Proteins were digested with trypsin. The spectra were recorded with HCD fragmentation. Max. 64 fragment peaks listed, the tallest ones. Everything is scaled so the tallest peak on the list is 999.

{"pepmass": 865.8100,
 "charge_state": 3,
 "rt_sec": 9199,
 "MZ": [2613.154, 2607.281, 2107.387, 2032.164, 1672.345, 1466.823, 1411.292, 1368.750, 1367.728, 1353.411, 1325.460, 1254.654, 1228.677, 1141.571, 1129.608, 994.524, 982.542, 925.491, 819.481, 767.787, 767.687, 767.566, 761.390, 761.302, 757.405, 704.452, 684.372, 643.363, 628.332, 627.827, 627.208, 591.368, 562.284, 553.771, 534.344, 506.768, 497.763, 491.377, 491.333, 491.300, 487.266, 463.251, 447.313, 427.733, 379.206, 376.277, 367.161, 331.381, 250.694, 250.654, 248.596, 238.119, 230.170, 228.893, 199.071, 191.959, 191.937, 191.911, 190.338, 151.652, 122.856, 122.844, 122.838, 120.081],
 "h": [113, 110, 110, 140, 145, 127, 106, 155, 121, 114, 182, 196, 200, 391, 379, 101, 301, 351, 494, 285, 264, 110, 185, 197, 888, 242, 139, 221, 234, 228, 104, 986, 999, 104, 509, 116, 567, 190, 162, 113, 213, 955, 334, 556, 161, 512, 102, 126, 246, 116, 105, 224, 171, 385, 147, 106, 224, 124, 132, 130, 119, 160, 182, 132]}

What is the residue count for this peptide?
20 amino acid residues.

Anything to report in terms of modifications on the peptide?
Yes. Modification(s): a TMT 6/10/11-plex tag on the N-terminus and a TMT 6/10/11-plex tag on K20.

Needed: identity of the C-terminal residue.
Lysine, symbol K.

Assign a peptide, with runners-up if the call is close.
- (tmt)-AINDNPASELLVFYDLGSAK(tmt), 0.99

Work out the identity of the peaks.
120.081 (Imm-F), 230.170 (whole tag), 376.277 (y1), 447.313 (y2), 534.344 (y3), 591.368 (y4), 643.363 (b4), 704.452 (y5), 757.405 (b5), 819.481 (y6), 925.491 (b7), 982.542 (y7), 994.524 (b8-18), 1129.608 (y8), 1141.571 (b9), 1228.677 (y9), 1254.654 (b10), 1367.728 (b11)

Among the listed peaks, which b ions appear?
b4, b5, b7, b9, b10 and b11.

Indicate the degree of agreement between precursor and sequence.
The calculated m/z equals 865.8072; accordingly, the error equals +3.2 ppm.

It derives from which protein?
phosphoenolpyruvate--glycerone phosphotransferase (dhaM, A0A7Y7QGQ4), residues 52 to 71.

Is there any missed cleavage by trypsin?
No, none.